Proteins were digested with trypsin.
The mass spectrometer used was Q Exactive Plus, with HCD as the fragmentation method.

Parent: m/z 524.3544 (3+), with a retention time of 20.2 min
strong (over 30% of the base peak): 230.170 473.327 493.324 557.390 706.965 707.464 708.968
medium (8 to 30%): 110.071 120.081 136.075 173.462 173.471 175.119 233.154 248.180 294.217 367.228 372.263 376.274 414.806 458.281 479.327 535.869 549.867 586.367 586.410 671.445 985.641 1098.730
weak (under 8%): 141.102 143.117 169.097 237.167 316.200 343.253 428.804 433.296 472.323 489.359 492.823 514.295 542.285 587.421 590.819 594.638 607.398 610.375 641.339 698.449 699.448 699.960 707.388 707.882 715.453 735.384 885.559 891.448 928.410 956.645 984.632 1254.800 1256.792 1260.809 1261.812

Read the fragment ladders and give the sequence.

For the precursor at m/z 524.3544 in charge state 3+, the neutral mass is 1570.041 Da.

y series, C-terminal residue first, counted from water plus a proton (19.018):
y1 376.274: +357.256 = K(+229.16)
y2 473.327: +97.053 = P
y3 586.410: +113.083 = L/I
y4 715.453: +129.043 = E
y6 885.559: +170.106 = a gap, perhaps A + V, or G + L/I
y7 984.632: +99.073 = V
Step from the final y ion to the whole peptide (MH+): 586.42 = K(+229.16) with the terminal +229.16

b ions, from the N-terminus, starting at a proton (1.007):
b1 587.421: +586.414 = K(+229.16) with the terminal +229.16
b ion 985.641: +398.220 = residues not identified by this step
b ion 1098.730: +113.089 = L/I
Beyond the last b ion, up to the whole peptide (MH+, less water): 454.31 = a gap, perhaps K(+229.16) + P

Partial sequence: [TMT6plex]-K[TMT6plex]V<170.106>ELPK[TMT6plex]. Any L could be I.

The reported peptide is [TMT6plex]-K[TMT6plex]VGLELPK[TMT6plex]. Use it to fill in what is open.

170.106 = GL (calculated 170.106)
The whole peptide comes to 1570.043 Da, against 1570.041 measured.

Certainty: 0.99
Assigned peaks: 230.170 whole tag; 237.167 y2++; 294.217 b1++; 372.263 b3++; 376.274 y1+; 428.804 b4++; 473.327 y2+; 493.324 b5++; 549.867 b6++; 586.410 y3+; 587.421 b1+; 715.453 y4+; 885.559 y6+; 984.632 y7+; 985.641 b5+; 1098.730 b6+